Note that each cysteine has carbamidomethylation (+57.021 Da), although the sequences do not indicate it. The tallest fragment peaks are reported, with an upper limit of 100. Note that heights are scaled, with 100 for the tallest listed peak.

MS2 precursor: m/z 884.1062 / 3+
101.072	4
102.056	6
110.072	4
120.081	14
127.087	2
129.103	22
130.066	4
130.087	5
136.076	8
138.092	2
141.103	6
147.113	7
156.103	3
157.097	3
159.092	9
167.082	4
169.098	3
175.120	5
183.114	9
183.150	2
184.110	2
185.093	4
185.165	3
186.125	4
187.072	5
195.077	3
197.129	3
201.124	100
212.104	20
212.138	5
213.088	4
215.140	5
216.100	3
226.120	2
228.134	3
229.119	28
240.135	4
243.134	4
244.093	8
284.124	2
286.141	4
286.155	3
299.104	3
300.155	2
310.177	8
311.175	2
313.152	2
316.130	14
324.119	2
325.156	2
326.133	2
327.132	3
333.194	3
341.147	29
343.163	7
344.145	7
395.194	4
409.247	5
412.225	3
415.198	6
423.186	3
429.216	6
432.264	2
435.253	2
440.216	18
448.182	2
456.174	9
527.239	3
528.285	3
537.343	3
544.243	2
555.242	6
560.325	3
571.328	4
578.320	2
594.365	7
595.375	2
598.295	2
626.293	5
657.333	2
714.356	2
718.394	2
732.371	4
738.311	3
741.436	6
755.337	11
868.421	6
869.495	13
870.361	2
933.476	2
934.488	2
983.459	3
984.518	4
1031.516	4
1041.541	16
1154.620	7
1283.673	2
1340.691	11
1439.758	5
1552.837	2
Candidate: DLDPNEVWEIVGELGDGAFGKVYK, 99%
Formula: C121H180N28O39; Calculated mass: 2649.2962 Da; Taxon: Homo sapiens; Residues whose order the peaks leave open: D1-L2, P4-N5, E6-V7, W8-E9, G17-A18
Interpreted peaks: 147.113 = y1 +K; 310.177 = y2 +Y; 409.247 = y3 +V; 537.343 = y4 +K; 594.365 = y5 +G; 741.436 = y6 +F; 869.495 = y8 +GA; 435.253 = y8²⁺; 984.518 = y9 +D; 1041.541 = y10 +G; 1154.620 = y11 +L; 1283.673 = y12 +E; 1340.691 = y13 +G; 1439.758 = y14 +V; 1552.837 = y15 +I; 934.488 = y17²⁺ +WE; 229.119 = b2 +DL; 344.145 = b3 +D; 555.242 = b5 +PN; 129.103 = y1-H2O; 130.087 = y1-NH3; 326.133 = b3-H2O; 423.186 = b4-H2O; 201.124 = a2; 157.097 = int. VG; 184.110 = int. PN-CO; 185.093 = int. DP-CO; 186.125 = int. GK; 187.072 = int. GE; 212.104 = int. PN; 213.088 = int. DP; 215.140 = int. EI-CO; 216.100 = int. NE-CO; 243.134 = int. EI; 244.093 = int. NE; 286.141 = int. VGE; 286.155 = int. VW; 300.155 = int. GEL; 316.130 = int. WE; 327.132 = int. DPN; 333.194 = int. FGK; 341.147 = int. PNE; 343.163 = int. NEV; 415.198 = int. EVW; 429.216 = int. WEI; 432.264 = int. FGKV; 440.216 = int. LDPN; 456.174 = int. DPNE; 528.285 = int. VWEI; 544.243 = int. EVWE; 626.293 = int. PNEVW; 755.337 = int. PNEVWE; 102.056 = E immonium; 120.081 = F immonium; 136.076 = Y immonium; 159.092 = W immonium

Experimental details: Species: Homo sapiens. Conditions of this sample: material: peripheral blood mononuclear cells; treatment: inflammatory stimulation; extract: nuclear proteins; method: Q Exactive LC-MS/MS. Protein cleavage by trypsin. MS2 fragmentation method: HCD.